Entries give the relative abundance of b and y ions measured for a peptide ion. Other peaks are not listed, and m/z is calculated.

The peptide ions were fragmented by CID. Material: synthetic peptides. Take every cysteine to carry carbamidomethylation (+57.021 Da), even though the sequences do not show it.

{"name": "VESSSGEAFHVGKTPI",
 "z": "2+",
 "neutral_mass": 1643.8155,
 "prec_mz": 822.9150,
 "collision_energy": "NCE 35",
 "mz": [316.150,330.202,403.182,458.297,490.214,515.319,516.225,547.236,565.759,578.311,594.270,614.387,621.828,658.318,665.344,676.278,708.841,747.316,751.446,757.368,773.381,894.384,898.515,969.552,1031.443,1098.594,1130.511,1155.616,1187.533,1242.648,1315.628,1329.680,1416.712],
 "intensity": [2,12,2,3,2,20,4,2,1,2,2,10,4,15,18,4,100,8,25,35,5,4,13,14,28,5,54,11,11,7,45,7,43],
 "assignment": ["b3","y3","b4","y4","b5","y5","b10²⁺","b6","b11²⁺","y11²⁺","b12²⁺","y6","y12²⁺","b13²⁺","y13²⁺","b7","b14²⁺","b8","y7","b15²⁺","y15²⁺","b9","y8","y9","b10","y10","b11","y11","b12","y12","b13","y13","y14"]}

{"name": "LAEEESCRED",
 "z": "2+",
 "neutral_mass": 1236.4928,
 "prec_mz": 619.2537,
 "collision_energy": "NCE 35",
 "mz": [185.128,263.087,314.171,398.151,419.188,443.214,488.214,527.193,552.735,562.712,572.256,579.219,659.288,666.251,795.294,819.319,924.336,975.420,1053.379,1104.463,1124.416],
 "intensity": [8,2,12,7,26,15,10,36,100,14,25,35,6,80,53,6,51,18,38,1,8],
 "assignment": ["b2","y2","b3","y6²⁺","y3","b4","b8²⁺","y8²⁺","b9²⁺","y9²⁺","b5","y4","b6","y5","y6","b7","y7","b8","y8","b9","y9"]}

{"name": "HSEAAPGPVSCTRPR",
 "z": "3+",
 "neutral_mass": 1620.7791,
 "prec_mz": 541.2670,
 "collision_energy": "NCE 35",
 "mz": [225.098,272.172,354.141,388.695,425.178,486.756,496.215,515.267,529.320,563.793,599.311,634.830,650.289,675.815,699.351,724.341,742.867,776.383],
 "intensity": [9,8,2,2,2,2,8,2,20,22,8,35,3,18,71,3,100,2],
 "assignment": ["b2","y2","b3","y6²⁺","b4","y8²⁺","b5","y9²⁺","y4","y10²⁺","y11²⁺","y12²⁺","b7","b13²⁺","y13²⁺","b14²⁺","y14²⁺","y6"]}

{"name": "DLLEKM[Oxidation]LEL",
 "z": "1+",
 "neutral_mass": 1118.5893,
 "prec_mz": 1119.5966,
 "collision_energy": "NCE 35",
 "mz": [342.202,471.245,521.264,599.340,649.359,746.375,778.401,859.459,891.486,988.502,1004.570],
 "intensity": [3,12,3,9,17,25,14,47,12,100,26],
 "assignment": ["b3","b4","y4","b5","y5","b6","y6","b7","y7","b8","y8"]}

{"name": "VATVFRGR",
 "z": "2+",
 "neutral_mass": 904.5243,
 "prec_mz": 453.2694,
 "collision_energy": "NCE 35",
 "mz": [171.113,175.119,232.140,268.159,272.160,317.693,337.703,368.217,371.229,388.242,403.735,518.297,535.310,634.378,674.398,731.420,735.426,806.463],
 "intensity": [28,44,22,8,26,33,2,100,30,57,80,90,33,23,16,27,23,7],
 "assignment": ["b2","y1","y2","y4²⁺","b3","y5²⁺","b6²⁺","y6²⁺","b4","y3","y7²⁺","b5","y4","y5","b6","b7","y6","y7"]}

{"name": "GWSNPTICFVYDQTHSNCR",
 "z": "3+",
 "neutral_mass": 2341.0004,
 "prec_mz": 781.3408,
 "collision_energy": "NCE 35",
 "mz": [244.108,331.140,445.183,451.698,509.212,536.225,542.236,590.744,640.278,643.283,673.283,713.812,756.367,774.331,793.827,850.369,900.893,903.899,916.398,949.420,1004.436,1006.441,1017.417,1049.957,1063.467,1084.452,1180.480],
 "intensity": [5,2,4,2,2,3,2,4,5,2,4,7,3,1,25,5,9,3,2,100,2,22,1,81,1,1,2],
 "assignment": ["b2","b3","b4","y7²⁺","y8²⁺","y4","b5","y9²⁺","y10²⁺","b6","y5","y11²⁺","b7","y6","y12²⁺","y13²⁺","y14²⁺","b15²⁺","b8","y15²⁺","b17²⁺","y16²⁺","y8","y17²⁺","b9","b18²⁺","y9"]}

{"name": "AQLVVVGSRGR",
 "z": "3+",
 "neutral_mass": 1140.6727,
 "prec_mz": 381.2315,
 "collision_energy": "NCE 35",
 "mz": [200.103,266.651,313.187,316.185,365.720,412.255,415.254,471.796,535.825],
 "intensity": [44,3,14,5,18,3,100,78,4],
 "assignment": ["b2","y5²⁺","b3","y6²⁺","y7²⁺","b4","y8²⁺","y9²⁺","y10²⁺"]}

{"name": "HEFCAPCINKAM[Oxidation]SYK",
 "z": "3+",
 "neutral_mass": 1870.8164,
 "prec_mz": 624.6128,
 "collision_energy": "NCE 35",
 "mz": [267.109,371.652,397.208,414.177,429.213,451.668,485.755,544.244,565.770,574.208,614.297,615.281,645.245,649.815,664.797,729.831,738.315,743.376,781.831,803.365,857.419,863.363,867.886,902.328,970.503,1015.412,1129.455,1130.533,1227.586],
 "intensity": [15,2,4,4,4,2,2,4,2,6,20,26,22,7,2,13,4,6,4,100,13,7,59,7,6,7,4,4,4],
 "assignment": ["b2","b6²⁺","y3","b3","y7²⁺","b7²⁺","y8²⁺","y4","y9²⁺","b4","y10²⁺","y5","b5","y11²⁺","b11²⁺","y12²⁺","b12²⁺","y6","b13²⁺","y13²⁺","y7","b14²⁺","y14²⁺","b7","y8","b8","b9","y9","y10"]}

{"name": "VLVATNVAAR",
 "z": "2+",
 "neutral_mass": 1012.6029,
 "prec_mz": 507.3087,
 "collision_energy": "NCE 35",
 "mz": [175.119,213.160,246.156,312.228,317.193,383.265,401.233,416.262,457.775,484.313,530.305,598.356,631.352,697.424,702.389,768.461,801.458,839.499,914.542],
 "intensity": [3,49,12,22,13,13,29,6,5,6,14,3,35,6,59,10,100,4,1],
 "assignment": ["y1","b2","y2","b3","y3","b4","y8²⁺","y4","y9²⁺","b5","y5","b6","y6","b7","y7","b8","y8","b9","y9"]}

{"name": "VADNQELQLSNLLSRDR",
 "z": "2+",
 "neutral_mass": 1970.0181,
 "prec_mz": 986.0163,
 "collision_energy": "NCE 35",
 "mz": [657.878,722.399,786.429,843.450,898.427,900.964,936.482,960.522,1796.914],
 "intensity": [10,2,3,100,1,7,2,2,10],
 "assignment": ["y11²⁺","y12²⁺","y13²⁺","y14²⁺","b8","y15²⁺","y16²⁺","y8","b16"]}